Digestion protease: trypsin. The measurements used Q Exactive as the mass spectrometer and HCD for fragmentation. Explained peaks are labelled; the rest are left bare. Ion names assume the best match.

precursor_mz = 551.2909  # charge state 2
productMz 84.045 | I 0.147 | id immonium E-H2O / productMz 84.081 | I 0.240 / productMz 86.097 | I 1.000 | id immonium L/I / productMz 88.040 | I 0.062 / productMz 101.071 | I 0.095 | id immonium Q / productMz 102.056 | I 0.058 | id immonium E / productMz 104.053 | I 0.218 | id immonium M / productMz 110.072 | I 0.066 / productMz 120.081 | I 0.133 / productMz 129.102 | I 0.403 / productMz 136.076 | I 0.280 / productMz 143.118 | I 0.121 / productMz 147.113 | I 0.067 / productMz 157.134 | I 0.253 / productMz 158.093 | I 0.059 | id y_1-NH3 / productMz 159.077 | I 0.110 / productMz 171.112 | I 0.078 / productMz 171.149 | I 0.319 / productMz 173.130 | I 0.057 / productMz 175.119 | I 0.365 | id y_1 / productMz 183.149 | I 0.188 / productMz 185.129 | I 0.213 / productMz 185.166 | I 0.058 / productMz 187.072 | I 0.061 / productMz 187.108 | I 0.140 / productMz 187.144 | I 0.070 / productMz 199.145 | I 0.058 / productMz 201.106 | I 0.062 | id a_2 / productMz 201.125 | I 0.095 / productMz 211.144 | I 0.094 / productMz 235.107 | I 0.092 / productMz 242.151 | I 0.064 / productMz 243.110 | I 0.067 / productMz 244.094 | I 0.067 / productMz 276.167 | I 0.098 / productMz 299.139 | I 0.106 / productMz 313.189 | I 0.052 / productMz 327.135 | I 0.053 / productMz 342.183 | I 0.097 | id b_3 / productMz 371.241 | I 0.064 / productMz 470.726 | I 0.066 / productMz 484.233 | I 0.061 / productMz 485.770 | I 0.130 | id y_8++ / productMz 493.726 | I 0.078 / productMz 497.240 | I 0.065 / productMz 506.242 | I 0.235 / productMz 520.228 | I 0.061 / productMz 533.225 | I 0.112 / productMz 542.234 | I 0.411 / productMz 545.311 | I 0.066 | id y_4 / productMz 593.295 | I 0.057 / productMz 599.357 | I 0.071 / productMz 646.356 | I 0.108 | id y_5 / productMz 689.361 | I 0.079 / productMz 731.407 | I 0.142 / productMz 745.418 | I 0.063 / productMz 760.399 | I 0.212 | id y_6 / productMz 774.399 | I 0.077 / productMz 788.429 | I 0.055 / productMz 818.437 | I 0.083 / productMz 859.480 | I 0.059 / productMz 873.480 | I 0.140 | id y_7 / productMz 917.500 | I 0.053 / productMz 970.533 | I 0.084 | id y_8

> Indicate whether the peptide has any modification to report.
No modifications to list.

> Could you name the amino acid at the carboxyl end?
Arginine, i.e. R.

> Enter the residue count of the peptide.
9 residues in total.

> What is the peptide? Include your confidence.
MPLNTLQER
Probability: 99%

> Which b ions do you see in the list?
b3.

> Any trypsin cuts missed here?
There are none.

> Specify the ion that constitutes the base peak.
At m/z 86.097 the ion is immonium L/I, which denotes the immonium ion of leucine or isoleucine.